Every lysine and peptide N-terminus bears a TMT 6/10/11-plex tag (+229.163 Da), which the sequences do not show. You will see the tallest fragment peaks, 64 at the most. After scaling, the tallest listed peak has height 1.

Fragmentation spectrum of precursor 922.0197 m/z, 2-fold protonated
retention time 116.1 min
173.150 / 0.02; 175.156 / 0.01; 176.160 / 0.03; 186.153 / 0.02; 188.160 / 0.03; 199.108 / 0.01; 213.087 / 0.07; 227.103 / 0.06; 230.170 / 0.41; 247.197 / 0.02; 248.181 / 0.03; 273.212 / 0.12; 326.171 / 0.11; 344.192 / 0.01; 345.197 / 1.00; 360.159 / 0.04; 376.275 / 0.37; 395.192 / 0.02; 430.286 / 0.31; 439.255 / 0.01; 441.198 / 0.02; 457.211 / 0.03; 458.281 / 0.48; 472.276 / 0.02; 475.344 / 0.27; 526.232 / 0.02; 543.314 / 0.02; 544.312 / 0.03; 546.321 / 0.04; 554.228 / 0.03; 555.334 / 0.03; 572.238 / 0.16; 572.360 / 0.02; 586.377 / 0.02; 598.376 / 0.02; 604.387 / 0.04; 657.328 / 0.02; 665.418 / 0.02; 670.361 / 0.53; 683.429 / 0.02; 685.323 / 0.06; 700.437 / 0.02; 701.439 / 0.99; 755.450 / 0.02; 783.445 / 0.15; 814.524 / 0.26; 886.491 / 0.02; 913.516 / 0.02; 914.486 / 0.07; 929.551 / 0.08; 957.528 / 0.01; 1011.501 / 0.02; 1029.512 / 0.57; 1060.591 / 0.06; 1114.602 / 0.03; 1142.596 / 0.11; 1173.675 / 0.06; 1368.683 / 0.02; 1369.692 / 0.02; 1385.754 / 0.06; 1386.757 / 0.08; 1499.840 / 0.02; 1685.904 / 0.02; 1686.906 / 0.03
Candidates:
* DLPDLMDIPEVK | very high
PTMs: only the fixed ones; Formula: C77[13C]8H141N15[15N]2O25S; Mass error: +1.9 ppm; Share of listed intensity explained: 90%; Backbone bonds with an ion: 11 of 11; From protein: LD24679p (Ar5, Q9VHX4); Position in protein: 232-243; Protein's organism: Drosophila melanogaster; Observed mass: 1842.025 Da; Residues the ladder does not order: none
Assignments:
173.150 / 0.02 <unknown>; 175.156 / 0.01 <unknown>; 176.160 / 0.03 <unknown>; 186.153 / 0.02 <unknown>; 188.160 / 0.03 <unknown>; 199.108 / 0.01 <internal PE-CO>; 213.087 / 0.07 <internal PD>; 227.103 / 0.06 <internal PE>; 230.170 / 0.41 <cleaved tag>; 247.197 / 0.02 <unknown>; 248.181 / 0.03 <unknown>; 273.212 / 0.12 <unknown>; 326.171 / 0.11 <internal LPD>; 344.192 / 0.01 <unknown>; 345.197 / 1.00 <b1>; 360.159 / 0.04 <internal DLM>; 376.275 / 0.37 <y1>; 395.192 / 0.02 <unknown>; 430.286 / 0.31 <a2>; 439.255 / 0.01 <internal LPDL>; 441.198 / 0.02 <unknown>; 457.211 / 0.03 <internal PDLM>; 458.281 / 0.48 <b2>; 472.276 / 0.02 <unknown>; 475.344 / 0.27 <y2>; 526.232 / 0.02 <unknown>; 543.314 / 0.02 <unknown>; 544.312 / 0.03 <unknown>; 546.321 / 0.04 <unknown>; 554.228 / 0.03 <unknown>; 555.334 / 0.03 <b3>; 572.238 / 0.16 <internal PDLMD>; 572.360 / 0.02 <unknown>; 586.377 / 0.02 <y3-H2O>; 598.376 / 0.02 <unknown>; 604.387 / 0.04 <y3>; 657.328 / 0.02 <unknown>; 665.418 / 0.02 <unknown>; 670.361 / 0.53 <b4>; 683.429 / 0.02 <y4-H2O>; 685.323 / 0.06 <internal PDLMDI>; 700.437 / 0.02 <unknown>; 701.439 / 0.99 <y4>; 755.450 / 0.02 <a5>; 783.445 / 0.15 <b5>; 814.524 / 0.26 <y5>; 886.491 / 0.02 <a6>; 913.516 / 0.02 <unknown>; 914.486 / 0.07 <b6>; 929.551 / 0.08 <y6>; 957.528 / 0.01 <unknown>; 1011.501 / 0.02 <b7-H2O>; 1029.512 / 0.57 <b7>; 1060.591 / 0.06 <y7>; 1114.602 / 0.03 <a8>; 1142.596 / 0.11 <b8>; 1173.675 / 0.06 <y8>; 1368.683 / 0.02 <b10>; 1369.692 / 0.02 <b10 iso1>; 1385.754 / 0.06 <y10>; 1386.757 / 0.08 <y10 iso1>; 1499.840 / 0.02 <unknown>; 1685.904 / 0.02 <unknown>; 1686.906 / 0.03 <unknown>

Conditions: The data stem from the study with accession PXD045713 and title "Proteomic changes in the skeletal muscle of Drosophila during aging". Taxon: Drosophila melanogaster. Protein digestion was performed with trypsin. The instrument was Orbitrap Fusion, and the fragmentation method was HCD.